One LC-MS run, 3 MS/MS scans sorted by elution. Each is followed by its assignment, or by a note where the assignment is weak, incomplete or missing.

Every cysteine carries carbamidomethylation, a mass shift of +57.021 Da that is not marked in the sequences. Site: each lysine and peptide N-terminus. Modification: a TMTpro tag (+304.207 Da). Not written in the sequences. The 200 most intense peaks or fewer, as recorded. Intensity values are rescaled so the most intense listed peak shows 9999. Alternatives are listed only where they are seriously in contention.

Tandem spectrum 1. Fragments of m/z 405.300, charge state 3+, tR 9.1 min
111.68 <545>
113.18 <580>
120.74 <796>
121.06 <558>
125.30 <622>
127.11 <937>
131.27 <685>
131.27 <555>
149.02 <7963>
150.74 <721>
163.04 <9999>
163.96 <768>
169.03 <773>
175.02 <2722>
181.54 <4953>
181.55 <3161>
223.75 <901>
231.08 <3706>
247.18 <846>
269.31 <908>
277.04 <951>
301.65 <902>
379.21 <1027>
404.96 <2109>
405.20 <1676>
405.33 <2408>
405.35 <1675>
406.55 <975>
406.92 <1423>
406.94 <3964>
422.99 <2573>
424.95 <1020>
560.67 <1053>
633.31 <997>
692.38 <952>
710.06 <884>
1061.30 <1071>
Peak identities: none made
Best match: no peptide assigned
Observed mass: 1212.878 Da

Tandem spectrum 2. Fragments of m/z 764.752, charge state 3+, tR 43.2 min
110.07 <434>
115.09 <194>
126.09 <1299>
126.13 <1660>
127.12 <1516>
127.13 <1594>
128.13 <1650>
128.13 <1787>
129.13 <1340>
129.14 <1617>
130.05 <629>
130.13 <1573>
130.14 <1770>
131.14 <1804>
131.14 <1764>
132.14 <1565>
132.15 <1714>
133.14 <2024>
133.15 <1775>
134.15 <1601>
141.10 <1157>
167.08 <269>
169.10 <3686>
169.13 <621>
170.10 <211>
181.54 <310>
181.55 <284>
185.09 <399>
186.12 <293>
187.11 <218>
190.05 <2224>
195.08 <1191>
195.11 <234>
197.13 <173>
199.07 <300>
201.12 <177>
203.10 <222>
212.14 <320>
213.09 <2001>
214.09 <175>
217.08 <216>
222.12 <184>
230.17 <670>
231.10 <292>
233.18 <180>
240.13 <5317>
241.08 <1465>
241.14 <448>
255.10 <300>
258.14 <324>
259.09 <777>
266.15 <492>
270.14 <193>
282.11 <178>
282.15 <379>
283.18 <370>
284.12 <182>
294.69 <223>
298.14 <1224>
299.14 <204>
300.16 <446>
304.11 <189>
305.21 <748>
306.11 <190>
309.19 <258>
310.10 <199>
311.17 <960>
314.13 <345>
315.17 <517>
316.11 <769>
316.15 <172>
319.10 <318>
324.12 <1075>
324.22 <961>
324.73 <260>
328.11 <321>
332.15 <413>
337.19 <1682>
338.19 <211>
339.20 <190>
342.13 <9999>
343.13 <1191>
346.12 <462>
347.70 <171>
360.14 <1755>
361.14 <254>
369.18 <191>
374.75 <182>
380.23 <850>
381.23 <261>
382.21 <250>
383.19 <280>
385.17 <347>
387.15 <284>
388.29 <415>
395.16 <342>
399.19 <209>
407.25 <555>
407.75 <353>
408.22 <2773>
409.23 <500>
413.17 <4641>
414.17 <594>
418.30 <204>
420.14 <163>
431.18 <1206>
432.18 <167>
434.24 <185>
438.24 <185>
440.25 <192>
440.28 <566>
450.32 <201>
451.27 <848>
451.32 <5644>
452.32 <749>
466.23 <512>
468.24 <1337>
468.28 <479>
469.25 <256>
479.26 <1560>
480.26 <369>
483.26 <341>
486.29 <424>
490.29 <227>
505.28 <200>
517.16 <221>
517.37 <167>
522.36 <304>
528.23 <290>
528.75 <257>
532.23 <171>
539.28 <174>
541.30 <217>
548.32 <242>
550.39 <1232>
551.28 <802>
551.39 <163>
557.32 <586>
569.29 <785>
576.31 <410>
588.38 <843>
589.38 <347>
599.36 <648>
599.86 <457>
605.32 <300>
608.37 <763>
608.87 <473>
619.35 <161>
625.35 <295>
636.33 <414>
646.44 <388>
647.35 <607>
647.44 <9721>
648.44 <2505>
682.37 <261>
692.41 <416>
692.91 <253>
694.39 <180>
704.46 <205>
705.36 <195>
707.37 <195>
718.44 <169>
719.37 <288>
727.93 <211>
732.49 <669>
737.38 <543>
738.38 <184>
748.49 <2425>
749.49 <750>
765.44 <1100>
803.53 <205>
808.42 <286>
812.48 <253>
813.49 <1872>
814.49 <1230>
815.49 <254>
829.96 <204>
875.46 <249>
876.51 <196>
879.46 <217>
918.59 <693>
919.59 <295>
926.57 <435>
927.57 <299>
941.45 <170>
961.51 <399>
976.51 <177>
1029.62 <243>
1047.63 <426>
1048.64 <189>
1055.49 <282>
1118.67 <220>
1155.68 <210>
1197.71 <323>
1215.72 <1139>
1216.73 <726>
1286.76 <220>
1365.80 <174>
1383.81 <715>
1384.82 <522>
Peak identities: none made
Best match: unknown
Observed mass: 2291.234 Da

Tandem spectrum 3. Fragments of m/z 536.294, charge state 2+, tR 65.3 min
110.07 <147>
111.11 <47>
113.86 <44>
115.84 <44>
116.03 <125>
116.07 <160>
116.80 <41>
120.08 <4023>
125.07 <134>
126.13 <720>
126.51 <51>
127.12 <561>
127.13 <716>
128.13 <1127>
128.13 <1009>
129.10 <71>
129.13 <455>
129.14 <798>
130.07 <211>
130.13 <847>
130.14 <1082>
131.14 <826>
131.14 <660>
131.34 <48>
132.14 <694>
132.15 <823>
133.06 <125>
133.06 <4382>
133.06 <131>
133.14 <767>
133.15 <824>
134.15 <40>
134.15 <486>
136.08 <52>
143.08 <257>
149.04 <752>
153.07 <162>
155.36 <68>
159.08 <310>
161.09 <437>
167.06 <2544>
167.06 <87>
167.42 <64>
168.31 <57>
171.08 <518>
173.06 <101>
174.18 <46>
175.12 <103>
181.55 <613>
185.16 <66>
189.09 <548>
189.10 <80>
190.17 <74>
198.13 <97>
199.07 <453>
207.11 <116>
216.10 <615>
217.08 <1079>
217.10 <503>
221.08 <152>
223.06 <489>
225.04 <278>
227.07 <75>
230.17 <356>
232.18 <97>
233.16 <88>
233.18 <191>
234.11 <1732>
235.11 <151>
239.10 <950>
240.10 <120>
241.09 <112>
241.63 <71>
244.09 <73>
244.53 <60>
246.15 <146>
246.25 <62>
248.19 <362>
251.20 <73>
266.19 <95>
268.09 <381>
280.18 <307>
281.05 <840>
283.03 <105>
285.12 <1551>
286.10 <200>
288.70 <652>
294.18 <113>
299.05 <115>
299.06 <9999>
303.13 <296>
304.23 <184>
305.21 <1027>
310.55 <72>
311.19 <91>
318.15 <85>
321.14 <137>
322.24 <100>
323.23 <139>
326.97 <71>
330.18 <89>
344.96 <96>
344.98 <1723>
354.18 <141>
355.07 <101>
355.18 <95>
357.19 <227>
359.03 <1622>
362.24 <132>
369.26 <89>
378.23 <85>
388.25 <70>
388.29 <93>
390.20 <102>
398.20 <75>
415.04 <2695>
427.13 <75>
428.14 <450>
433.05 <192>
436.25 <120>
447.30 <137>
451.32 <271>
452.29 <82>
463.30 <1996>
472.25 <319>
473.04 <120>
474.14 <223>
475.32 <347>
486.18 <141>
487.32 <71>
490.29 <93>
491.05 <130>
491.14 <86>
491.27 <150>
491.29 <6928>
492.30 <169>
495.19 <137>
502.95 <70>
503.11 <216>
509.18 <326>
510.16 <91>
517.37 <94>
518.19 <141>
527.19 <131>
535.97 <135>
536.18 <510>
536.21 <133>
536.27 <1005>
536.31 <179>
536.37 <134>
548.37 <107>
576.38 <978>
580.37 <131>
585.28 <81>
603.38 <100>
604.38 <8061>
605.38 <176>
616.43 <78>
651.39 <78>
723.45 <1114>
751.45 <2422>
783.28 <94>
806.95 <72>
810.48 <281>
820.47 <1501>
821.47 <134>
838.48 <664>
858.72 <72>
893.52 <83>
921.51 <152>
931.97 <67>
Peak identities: none made
Best match: no reliable match
Observed mass: 1070.573 Da

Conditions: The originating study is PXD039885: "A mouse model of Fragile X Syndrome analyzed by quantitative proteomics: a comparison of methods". The sample is from Mus musculus. Protease for the digest: trypsin. Acquisition details: instrument Orbitrap Eclipse, fragmentation HCD.